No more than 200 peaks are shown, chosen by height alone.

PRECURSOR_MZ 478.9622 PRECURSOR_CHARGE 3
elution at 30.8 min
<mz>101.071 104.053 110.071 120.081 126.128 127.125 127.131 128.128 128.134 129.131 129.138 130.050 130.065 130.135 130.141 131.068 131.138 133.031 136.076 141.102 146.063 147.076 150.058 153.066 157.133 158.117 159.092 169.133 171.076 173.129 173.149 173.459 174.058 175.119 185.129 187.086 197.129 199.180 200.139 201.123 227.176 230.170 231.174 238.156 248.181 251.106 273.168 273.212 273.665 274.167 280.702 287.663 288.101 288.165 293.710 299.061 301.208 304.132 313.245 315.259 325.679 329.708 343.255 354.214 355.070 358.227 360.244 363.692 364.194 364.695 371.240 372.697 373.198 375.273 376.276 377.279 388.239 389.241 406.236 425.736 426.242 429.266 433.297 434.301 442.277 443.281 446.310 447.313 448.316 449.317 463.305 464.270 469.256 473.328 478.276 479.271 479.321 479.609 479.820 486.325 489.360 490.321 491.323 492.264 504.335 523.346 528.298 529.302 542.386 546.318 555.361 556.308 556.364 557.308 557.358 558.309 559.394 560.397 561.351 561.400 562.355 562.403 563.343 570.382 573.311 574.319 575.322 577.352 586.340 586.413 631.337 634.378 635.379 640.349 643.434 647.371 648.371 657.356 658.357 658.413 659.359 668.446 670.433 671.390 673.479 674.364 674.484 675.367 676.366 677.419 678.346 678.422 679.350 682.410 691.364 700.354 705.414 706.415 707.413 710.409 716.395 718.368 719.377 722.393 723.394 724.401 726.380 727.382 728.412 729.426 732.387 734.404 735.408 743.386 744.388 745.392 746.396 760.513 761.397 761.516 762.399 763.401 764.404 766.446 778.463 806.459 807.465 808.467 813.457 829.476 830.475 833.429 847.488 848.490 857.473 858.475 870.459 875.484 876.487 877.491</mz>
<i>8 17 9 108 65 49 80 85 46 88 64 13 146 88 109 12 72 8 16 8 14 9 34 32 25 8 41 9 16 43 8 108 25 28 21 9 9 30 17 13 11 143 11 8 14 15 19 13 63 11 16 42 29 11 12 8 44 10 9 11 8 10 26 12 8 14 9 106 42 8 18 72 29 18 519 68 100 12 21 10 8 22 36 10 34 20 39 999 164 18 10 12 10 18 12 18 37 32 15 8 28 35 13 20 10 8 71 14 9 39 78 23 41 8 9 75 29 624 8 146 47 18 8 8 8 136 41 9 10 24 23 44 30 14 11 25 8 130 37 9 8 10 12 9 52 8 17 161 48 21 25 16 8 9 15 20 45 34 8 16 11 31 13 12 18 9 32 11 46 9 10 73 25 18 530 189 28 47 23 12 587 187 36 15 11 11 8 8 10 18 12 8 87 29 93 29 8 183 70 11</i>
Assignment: [TMT6plex]-ASWTSILAK[TMT6plex] - firm
Calculated mass: 1433.8648 Da
Precursor mass error: -0.0 ppm
Bond coverage: 8 of 8
Protein: TBC1 domain family member 13 (TBC1D13, Q9NVG8)
Position in protein: 57-65
Species: Homo sapiens
Neutral mass: 1433.865 Da
Order not fixed by the main ion series: none
Peak labels: 126.128 is reporter ion; 127.125 is reporter ion; 127.131 is reporter ion; 128.128 is reporter ion; 128.134 is reporter ion; 129.131 is reporter ion; 129.138 is reporter ion; 130.135 is reporter ion; 130.141 is reporter ion; 131.138 is reporter ion; 157.133 is LA-CO internal; 159.092 is immonium W; 173.129 is SI-CO internal; 185.129 is LA internal; 199.180 is IL-CO internal; 201.123 is SI internal; 227.176 is IL internal; 230.170 is intact tag; 231.174 is intact tag 13C; 273.212 is a1; 280.702 is y3++; 301.208 is b1; 360.244 is a2; 376.276 is y1; 377.279 is y1 13C; 388.239 is b2; 389.241 is b2 13C; 447.313 is y2; 448.316 is y2 13C; 449.317 is y2 13C2; 542.386 is y3-H2O; 556.308 is b3-H2O; 557.308 is b3-H2O 13C; 560.397 is y3; 561.400 is y3 13C; 562.403 is y3 13C2; 574.319 is b3; 575.322 is b3 13C; 647.371 is a4; 648.371 is a4 13C; 657.356 is b4-H2O; 658.357 is b4-H2O 13C; 659.359 is b4-H2O 13C2; 673.479 is y4; 674.484 is y4 13C; 675.367 is b4; 676.366 is b4 13C; 734.404 is a5; 735.408 is a5 13C; 744.388 is b5-H2O; 745.392 is b5-H2O 13C; 746.396 is b5-H2O 13C2; 760.513 is y5; 761.516 is y5 13C; 762.399 is b5; 763.401 is b5 13C; 764.404 is b5 13C2; 847.488 is a6; 848.490 is a6 13C; 857.473 is b6-H2O; 858.475 is b6-H2O 13C; 875.484 is b6; 876.487 is b6 13C; 877.491 is b6 13C2
Probably mixed in: [TMT6plex]-VNDIGFWK[TMT6plex] (3+), giving 443.281 is b2; 558.309 is b3; 562.355 is y2; 671.390 is b4; 728.412 is b5; 766.446 is y4

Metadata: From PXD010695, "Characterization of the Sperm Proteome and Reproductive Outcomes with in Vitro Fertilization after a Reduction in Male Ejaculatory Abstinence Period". Taxonomy: Homo sapiens. Recorded for this sample: material: sperm from semen; clinical group: normal. Enzyme: trypsin. Measured on Orbitrap Fusion (HCD).